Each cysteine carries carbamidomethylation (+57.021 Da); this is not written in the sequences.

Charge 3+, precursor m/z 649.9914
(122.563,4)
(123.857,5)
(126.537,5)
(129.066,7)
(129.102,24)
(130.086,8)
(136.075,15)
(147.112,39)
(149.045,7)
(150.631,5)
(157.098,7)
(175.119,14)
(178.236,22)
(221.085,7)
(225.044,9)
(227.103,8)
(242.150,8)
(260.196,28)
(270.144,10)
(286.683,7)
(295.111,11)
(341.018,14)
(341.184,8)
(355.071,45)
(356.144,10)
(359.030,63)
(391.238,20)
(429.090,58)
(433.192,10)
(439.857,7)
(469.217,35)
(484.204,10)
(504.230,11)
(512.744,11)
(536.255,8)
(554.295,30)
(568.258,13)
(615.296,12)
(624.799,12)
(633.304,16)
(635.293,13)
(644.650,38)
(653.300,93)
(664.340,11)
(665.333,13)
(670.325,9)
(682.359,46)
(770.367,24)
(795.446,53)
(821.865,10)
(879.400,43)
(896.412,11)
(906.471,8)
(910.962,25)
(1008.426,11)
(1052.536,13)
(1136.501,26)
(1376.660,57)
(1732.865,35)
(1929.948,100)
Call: QSNRPSPEEQIQYMIK
How sure: 99%
PTMs: none
Precursor error: +0.2 ppm
Share of listed intensity explained: 57%
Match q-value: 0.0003
Protein: ATP-binding cassette sub-family D member 3 (LOC113502384, A0A7E5WH80)
Protein positions: 43-58
Organism: Trichoplusia ni
Order taken from the database: Q1-S2, N3-S6, P7-E8, E9-Q10
Peak identities:
653.300  b6-NH3+
1376.660  b12-H2O+
795.446  y6+
682.359  y5+
879.400  b8-NH3+
147.112  y1+
469.217  b4-NH3+
1732.865  y14+
554.295  y4+
260.196  y2+
1136.501  b10-NH3+
770.367  b13-H2O++
129.102  y1-H2O+
391.238  y3+
136.075  Y immonium
665.333  y5-NH3+
1052.536  y8+
568.258  b10-H2O++
624.799  b11-H2O++
295.111  internal-YM
1008.426  b9-NH3+
504.230  b9-H2O++
896.412  b8+
356.144  internal-PEE
484.204  internal-PEEQ
670.325  b6+
130.086  y1-NH3+
242.150  internal-QI
906.471  y7-NH3+
536.255  internal-IQYM
227.103  internal-PE

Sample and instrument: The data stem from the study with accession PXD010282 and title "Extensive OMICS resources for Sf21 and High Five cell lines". Species in the dataset: Spodoptera frugiperda and Trichoplusia ni. Peptides were produced with trypsin as the protease. Charge deconvolution was applied to those fragments whose charge was readable.